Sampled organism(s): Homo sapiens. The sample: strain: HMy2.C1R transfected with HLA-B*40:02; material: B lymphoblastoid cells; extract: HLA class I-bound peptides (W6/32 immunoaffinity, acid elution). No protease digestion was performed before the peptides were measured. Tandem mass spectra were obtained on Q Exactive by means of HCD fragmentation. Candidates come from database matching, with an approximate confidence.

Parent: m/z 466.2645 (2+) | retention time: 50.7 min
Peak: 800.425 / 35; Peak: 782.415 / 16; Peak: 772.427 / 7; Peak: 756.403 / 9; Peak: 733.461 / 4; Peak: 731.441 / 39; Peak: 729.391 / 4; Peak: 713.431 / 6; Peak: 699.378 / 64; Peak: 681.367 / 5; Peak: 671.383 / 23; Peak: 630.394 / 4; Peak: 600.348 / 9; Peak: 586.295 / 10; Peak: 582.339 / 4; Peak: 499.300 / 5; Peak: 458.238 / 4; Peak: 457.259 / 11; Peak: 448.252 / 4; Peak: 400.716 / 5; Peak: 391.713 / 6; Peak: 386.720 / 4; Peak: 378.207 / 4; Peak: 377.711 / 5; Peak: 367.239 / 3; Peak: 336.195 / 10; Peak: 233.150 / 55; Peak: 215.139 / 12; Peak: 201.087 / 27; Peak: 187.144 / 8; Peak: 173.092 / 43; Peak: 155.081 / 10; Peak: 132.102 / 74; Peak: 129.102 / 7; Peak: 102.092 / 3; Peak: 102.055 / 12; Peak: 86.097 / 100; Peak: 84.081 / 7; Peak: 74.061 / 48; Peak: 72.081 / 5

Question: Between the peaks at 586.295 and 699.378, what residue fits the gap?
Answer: Subtraction gives 113.083, which matches the residue mass of leucine or isoleucine (L/I) (113.084).

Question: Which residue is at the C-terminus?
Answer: Residue: leucine or isoleucine (L/I).

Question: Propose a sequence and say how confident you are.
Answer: AETRAGLTL 0.99

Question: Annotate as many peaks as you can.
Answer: 132.10 y1 +L, 233.15 y2 +T, 630.39 y6, 731.44 y7 +T, 201.09 b2 +AE, 458.24 b4 +TR, 586.30 b6 +AG, 699.38 b7 +L, 800.43 b8 +T, 400.72 b8(2+), 215.14 y2-18, 713.43 y7-18, 681.37 b7-18, 782.42 b8-18, 391.71 b8-18(2+), 173.09 a2, 671.38 a7, 772.43 a8, 457.26 precursor-18(2+), 74.06 T immonium, 86.10 L/I immonium, 102.06 E immonium

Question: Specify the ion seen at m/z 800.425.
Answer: At m/z 800.425: b8, corresponding to the first 8 residues (AETRAGLT), charge 1+.

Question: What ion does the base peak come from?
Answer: That's L/I immonium at m/z 86.097, in other words the immonium ion of leucine or isoleucine.

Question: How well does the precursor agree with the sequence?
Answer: m/z calculated: 466.2640. Resulting error: +1.1 ppm.